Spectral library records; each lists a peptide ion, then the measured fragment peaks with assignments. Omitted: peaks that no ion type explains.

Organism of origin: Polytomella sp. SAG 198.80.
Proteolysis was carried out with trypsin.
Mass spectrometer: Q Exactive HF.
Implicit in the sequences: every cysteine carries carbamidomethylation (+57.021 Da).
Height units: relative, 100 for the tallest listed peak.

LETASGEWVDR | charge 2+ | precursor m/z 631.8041
175.1189	5 [y1]
215.1388	8 [a2]
243.1335	7 [b2]
290.1458	1 [y2]
326.1713	3 [b3-18]
344.1818	2 [b3]
372.1881	1 [y3-17]
389.2132	3 [y3]
558.2664	3 [y4-17]
575.2941	17 [y4]
704.3361	5 [y5]
761.3575	30 [y6]
830.3746	3 [y7-18]
848.3882	72 [y7]
901.4237	3 [y8-18]
919.4236	42 [y8]
1002.4598	9 [y9-18]
1020.4726	100 [y9]
1131.4965	10 [y10-18]
1149.5192	17 [y10]
Certainty: secure, 99%